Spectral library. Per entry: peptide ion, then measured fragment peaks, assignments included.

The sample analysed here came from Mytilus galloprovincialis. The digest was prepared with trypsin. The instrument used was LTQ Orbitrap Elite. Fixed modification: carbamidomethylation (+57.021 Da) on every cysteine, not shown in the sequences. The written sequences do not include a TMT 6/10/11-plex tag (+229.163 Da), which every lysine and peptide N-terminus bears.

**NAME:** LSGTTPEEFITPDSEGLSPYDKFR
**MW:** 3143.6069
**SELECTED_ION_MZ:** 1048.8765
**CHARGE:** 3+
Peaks
{102.0548, 9}[E immonium] {120.0805, 29}[F immonium] {175.1189, 13}[y1] {199.1074, 15}[int TP]
{213.0873, 10}[int PD] {227.1031, 23}[int PE] {230.1702, 59}[cleaved tag] {251.2474, 30}
{253.2410, 22} {253.2537, 25} {257.2549, 41} {257.2673, 31}
{259.2615, 37} {259.2743, 43} {315.2586, 9}[a1] {343.2532, 14}[b1]
{356.1454, 27}[int PEE] {503.2136, 14}[int PEEF] {588.3561, 31}[b4] {645.3762, 13}
{661.4047, 25}[a5] {671.3912, 20}[b5-H2O] {679.4431, 38}[y3] {689.4023, 100}[b5]
{777.4429, 9}[y4-NH3] {915.4913, 20}[b7] {1016.5408, 13}[a8] {1037.5537, 13}[y6-NH3]
{1044.5421, 75}[b8] {1054.5801, 18}[y6] {1191.5979, 18}[b9] {1311.7219, 13}[y9]
{1370.6738, 13} {1527.7902, 17}[y11] {1739.8652, 50}[y13] {1954.0001, 13}[y15]
Estimated confidence: very strong

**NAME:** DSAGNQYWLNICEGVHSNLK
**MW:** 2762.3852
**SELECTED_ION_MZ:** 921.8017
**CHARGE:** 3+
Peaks
{110.0710, 40}[H immonium] {132.0811, 5} {133.0433, 8}[C(cam) immonium] {136.0757, 40}[Y immonium]
{156.6772, 3} {159.0915, 64}[W immonium] {167.2331, 3} {172.0714, 5}[int GN]
{173.9077, 4} {175.1186, 13} {176.1597, 5} {188.1601, 4}
{190.1671, 4} {192.1414, 3} {192.2710, 4} {198.8278, 4}
{200.1398, 3}[int LN-CO] {224.2306, 4} {225.9773, 5} {228.1350, 8}[int LN]
{230.1700, 53}[cleaved tag] {250.0163, 4} {251.2472, 54} {253.2542, 53}
{255.2483, 67} {255.2603, 51} {257.2551, 44} {259.2613, 46}
{259.2739, 42} {261.2687, 48} {290.0807, 4}[int CE] {305.3608, 4}
{310.5449, 4} {316.7425, 4} {322.1536, 4} {327.9991, 4}
{328.0189, 5} {344.6282, 4} {345.1979, 15}[b1] {347.1029, 11}[int CEG]
{355.8608, 4} {376.2756, 22}[y1] {414.2508, 4}[y5++] {418.1746, 4}
{432.2293, 9}[b2] {474.6866, 5} {489.3601, 7}[y2] {503.2664, 21}[b3]
{508.5805, 4} {521.4399, 5} {524.3827, 4} {528.2103, 4}
{555.2323, 5} {560.2870, 19}[b4] {579.4607, 6} {588.3741, 5}
{603.4019, 30}[y3] {646.3336, 9}[a5] {654.3505, 4} {670.4102, 5}
{671.6741, 5} {674.3307, 43}[b5] {690.4344, 50}[y4] {691.3567, 14}
{763.2921, 5} {774.3939, 36}[a6] {802.3895, 100}[b6] {827.4951, 30}[y5]
{829.4938, 3} {836.2194, 5} {937.4526, 22}[a7] {949.4282, 6}
{965.4536, 89}[b7] {983.5802, 5}[y7] {1010.2244, 8} {1123.5320, 9}[a8]
{1151.5314, 11}[b8] {1178.3523, 6} {1182.5708, 8} {1185.5477, 6}
{1216.5601, 7} {1246.2271, 6} {1272.6539, 7}[y9] {1296.6147, 9}
{1305.1404, 6} {1316.7834, 8} {1342.4226, 7} {1396.6182, 7}
{1405.2537, 8} {1406.8755, 6} {1407.0852, 7} {1432.0066, 7}
{1443.2114, 7} {1818.2032, 7} {1884.1136, 8} {1938.9634, 8}
{1951.4209, 8}
Estimated confidence: very strong

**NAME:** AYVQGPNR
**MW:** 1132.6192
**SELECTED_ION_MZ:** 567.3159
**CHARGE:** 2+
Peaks
{101.0707, 3}[Q immonium] {110.0712, 4} {112.0868, 6}[R-NH3 immonium] {115.0865, 3}
{136.0755, 20}[Y immonium] {155.0814, 5} {157.1077, 3}[y1-H2O] {158.0926, 9}[y1-NH3]
{173.1499, 3} {175.1188, 35}[y1] {186.0876, 3} {186.1528, 7}
{188.1597, 5} {200.9207, 2} {212.1027, 9} {213.0870, 3}
{230.1140, 5} {230.1702, 74}[cleaved tag] {235.1442, 4} {238.0827, 3}
{241.1312, 3} {248.1806, 3} {253.2411, 82} {253.2539, 81}
{255.1092, 5} {255.2480, 100} {255.2609, 74} {257.2545, 63}
{259.2617, 61} {259.2743, 62} {265.1312, 3} {266.1143, 2}
{269.1252, 7}[int GPN] {272.1348, 14}[y2-NH3] {273.2119, 21}[a1] {280.6937, 3}
{283.1405, 2}[int QGP] {286.1508, 4}[y5++] {301.2067, 30}[b1] {304.1760, 2}
{309.1558, 8} {317.2015, 2} {326.1831, 4} {335.1340, 3}
{352.1609, 16} {369.1880, 20}[y3-NH3] {376.2758, 6} {380.2268, 2}
{386.2158, 5}[y3] {391.1989, 3}[int YVQ] {392.1578, 3} {397.1822, 3}[int QGPN]
{409.1837, 6} {426.2091, 25}[y4-NH3] {436.2755, 12}[a2] {443.2350, 16}[y4]
{444.6043, 15} {445.7989, 20} {464.2696, 55}[b2] {479.6191, 2}
{493.2521, 4} {520.2131, 4} {522.2058, 2} {532.7219, 2}
{535.3414, 8}[a3] {536.2560, 4} {537.2403, 5} {542.7416, 3}
{554.2690, 9}[y5-NH3] {558.8010, 4}[precursor-NH3++] {561.8579, 2} {563.3387, 39}[b3]
{571.2933, 10}[y5] {573.1722, 2} {580.3645, 6} {581.7985, 3}
{606.0444, 2} {613.2792, 5} {647.2830, 3} {663.4009, 8}[a4]
{670.3652, 9}[y6] {691.3987, 26}[b4] {703.3965, 6} {707.0126, 2}
{731.3915, 5}[b5-NH3] {748.4194, 26}[b5] {833.4279, 15}[y7] {866.4704, 3}
{866.7777, 3} {896.9244, 3} {904.4636, 15} {934.7906, 4}
{959.4838, 5} {961.4855, 10} {962.4771, 4} {975.4991, 19}
{976.4983, 63} {978.5020, 43} {1107.5457, 4} {1133.6195, 32}[precursor]
Estimated confidence: very strong

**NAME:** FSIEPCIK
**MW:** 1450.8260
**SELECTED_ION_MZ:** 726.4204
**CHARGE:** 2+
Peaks
{110.0709, 2} {120.0803, 4}[F immonium] {133.0430, 2}[C(cam) immonium] {159.1333, 2}
{159.1900, 1} {173.1285, 3} {173.1498, 4} {175.1187, 2}
{175.8907, 1} {176.1599, 5} {178.6791, 1} {186.1525, 6}
{187.3006, 1} {188.1596, 10} {191.6898, 1} {201.1229, 2}
{220.1498, 2} {229.1674, 2} {230.0959, 9} {230.1700, 98}[cleaved tag]
{237.8790, 1} {241.1665, 1} {246.1271, 2} {248.1803, 2}
{251.2474, 65} {253.2543, 100} {255.2483, 83} {255.2607, 98}
{257.2551, 52} {258.0906, 12} {259.2614, 70} {259.2740, 35}
{261.2686, 95} {283.1447, 1} {288.8077, 2} {290.2453, 2}
{321.1170, 2} {325.7283, 2} {330.2704, 2} {343.1819, 3}
{349.2438, 19}[a1] {354.5782, 2} {369.1222, 5} {371.1739, 2}[int PCI]
{376.2758, 23}[y1] {377.2386, 16}[b1] {379.8912, 2} {400.7501, 2}
{411.0147, 2} {436.2759, 11}[a2] {446.2579, 3}[b2-H2O] {451.6038, 2}
{464.2705, 48}[b2] {473.3274, 2} {487.8081, 2} {489.3596, 8}[y2]
{522.0990, 2} {549.3607, 12}[a3] {559.1044, 2} {577.3544, 21}[b3]
{586.8324, 2} {588.3145, 3} {589.9731, 2} {590.3148, 2}
{591.3260, 7} {597.9043, 2} {629.2688, 2} {644.4010, 3}
{649.3883, 9}[y3] {655.8428, 2} {678.4026, 9}[a4] {689.8059, 2}
{696.6296, 2} {701.1281, 2} {706.3976, 33}[b4] {706.6505, 2}
{708.4259, 3} {710.4734, 2} {738.6842, 2} {746.4427, 58}[y4]
{755.8197, 2} {769.0444, 3} {857.4702, 3}[y5-H2O] {873.4651, 2}
{875.4840, 7}[y5] {878.7308, 3} {935.4764, 6} {940.7637, 2}
{963.4731, 5}[b6] {977.3862, 3} {1075.5890, 5} {1218.1207, 3}
{1293.6963, 8} {1296.6927, 6}
Estimated confidence: very strong

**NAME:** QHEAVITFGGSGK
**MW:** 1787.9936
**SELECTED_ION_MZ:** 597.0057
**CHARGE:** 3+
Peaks
{102.0537, 4}[E immonium] {110.0709, 4}[H immonium] {120.0806, 15}[F immonium] {143.1176, 1}
{173.1494, 3} {175.1190, 2} {175.1563, 1} {177.1020, 1}[int FG-CO]
{186.1530, 3} {187.1438, 1}[int IT-CO] {188.1594, 2} {197.1286, 1}[int IT-H2O]
{201.0868, 1}[int EA] {205.0968, 2}[int FG] {215.1389, 1}[int IT] {221.1283, 10}[int TF-CO]
{229.1667, 1} {230.1700, 42}[cleaved tag] {248.1801, 1} {249.1232, 2}[int TF]
{251.2473, 46} {253.2417, 31} {253.2542, 41} {255.2482, 48}
{255.2605, 29} {257.2551, 24} {259.2614, 20} {259.2740, 18}
{261.2685, 19} {267.1089, 1}[int HE] {272.1714, 6} {287.1913, 2}
{296.1976, 1} {299.1724, 1} {303.2224, 6} {313.1703, 4}
{318.2124, 3} {319.2092, 1} {330.2338, 3}[a1] {330.2698, 1}
{331.2178, 10} {334.1899, 3} {348.6886, 3} {351.3119, 2}
{358.2286, 11}[b1] {374.7193, 1} {376.2757, 11}[y1] {384.2257, 1}
{388.2392, 2} {416.3074, 2} {433.2974, 11}[y2] {444.3008, 9}
{463.3070, 1} {467.2924, 14}[a2] {472.3252, 1} {473.3278, 22}
{475.3432, 2} {495.2870, 38}[b2] {501.3228, 3} {502.3178, 1}[y3-H2O]
{520.3286, 9}[y3] {559.3344, 1}[y4-H2O] {564.3530, 1} {577.3503, 14}[y4]
{579.3702, 3} {584.3569, 1} {587.3710, 6} {588.8529, 1}
{607.3650, 9} {616.3594, 3}[y5-H2O] {624.3293, 83}[b3] {634.3717, 40}[y5]
{667.3726, 6}[a4] {693.4149, 3} {695.3658, 100}[b4] {719.3579, 3}
{721.4080, 10} {750.4330, 5} {766.4402, 16}[a5] {781.4399, 15}[y6]
{794.4357, 23}[b5] {863.5047, 1} {882.4872, 9}[y7] {907.5161, 1}[b6]
{964.5488, 2} {990.5437, 1} {995.5590, 3} {1019.5682, 1}
{1022.5734, 1} {1035.5815, 3} {1036.5929, 8} {1038.6049, 11}
{1040.5986, 2} {1085.5842, 1} {1193.7336, 16} {1288.9374, 1}
{1477.2490, 2} {1584.5085, 1} {1730.3878, 1} {1758.2598, 1}
Estimated confidence: very strong